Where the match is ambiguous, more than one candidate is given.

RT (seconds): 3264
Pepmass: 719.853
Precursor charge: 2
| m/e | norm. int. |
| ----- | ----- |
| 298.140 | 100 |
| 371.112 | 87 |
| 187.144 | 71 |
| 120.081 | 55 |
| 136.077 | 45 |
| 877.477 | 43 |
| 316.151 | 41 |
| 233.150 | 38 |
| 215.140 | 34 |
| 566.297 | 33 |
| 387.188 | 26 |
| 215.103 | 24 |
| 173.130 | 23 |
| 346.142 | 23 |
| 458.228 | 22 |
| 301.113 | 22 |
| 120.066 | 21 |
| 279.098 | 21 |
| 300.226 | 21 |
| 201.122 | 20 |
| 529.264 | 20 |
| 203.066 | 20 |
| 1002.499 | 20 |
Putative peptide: DSIAAAGQDYLTIT
Posterior probability: 90%
Monoisotopic mass: 1437.6987 Da
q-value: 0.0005
Measured neutral mass: 1437.691 Da
Cleavage: one end was not made by the enzyme
Assignments: y(1) +T 120.066, y(2) +I 233.150, b(2) +DS 203.066, b(3) +I 316.151, b(4) +A 387.188, b(5) +A 458.228, b(6) +A 529.264, y(2)-H2O 215.140, b(3)-H2O 298.140, internal-SI-CO 173.130, internal-SI 201.122, internal-DY 279.098, internal-GQD 301.113, imm(Y) 136.077

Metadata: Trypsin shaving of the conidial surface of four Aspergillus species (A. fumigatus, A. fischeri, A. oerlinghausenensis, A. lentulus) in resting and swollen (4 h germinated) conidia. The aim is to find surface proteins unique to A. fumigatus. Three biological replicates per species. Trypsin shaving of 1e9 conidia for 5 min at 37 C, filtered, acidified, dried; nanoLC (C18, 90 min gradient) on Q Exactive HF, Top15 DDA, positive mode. Experimental condition: material: conidial surface peptides (trypsin shaving); medium: potato dextrose agar. Proteins were digested with trypsin. The data come from Q Exactive HF.